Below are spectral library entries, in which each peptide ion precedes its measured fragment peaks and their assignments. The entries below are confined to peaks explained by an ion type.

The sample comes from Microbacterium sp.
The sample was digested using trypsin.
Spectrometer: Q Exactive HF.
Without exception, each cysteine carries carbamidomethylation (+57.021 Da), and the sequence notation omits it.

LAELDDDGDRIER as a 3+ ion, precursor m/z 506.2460
157.1330	100	a2
175.1186	62	y1
185.1286	60	b2
373.2003	72	y6²⁺
488.2296	31	y8²⁺
545.7417	22	y9²⁺
602.2853	31	y10²⁺
666.8043	60	y11²⁺
702.3239	25	y12²⁺
Confidence: near certain, 99%

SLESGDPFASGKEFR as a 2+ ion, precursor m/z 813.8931
173.1283	48	a2
201.1234	38	b2
217.0807	7	int ES
322.1862	9	y2
519.7703	5	y9²⁺
589.2422	6	b6
636.3458	6	y5
723.3806	20	y6
794.4152	18	y7
1038.5411	100	y9
1297.6179	22	y12
1426.6534	6	y13
Confidence: near certain, 99%

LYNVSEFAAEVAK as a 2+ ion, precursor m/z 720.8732
136.0759	100	imm(Y)
249.1592	97	a2
277.1545	55	b2
317.2196	14	y3
391.1978	57	b3
517.3002	16	y5
588.3367	16	y6
735.3957	20	y7
951.4730	86	y9
1164.5961	25	y11
Confidence: near certain, 99%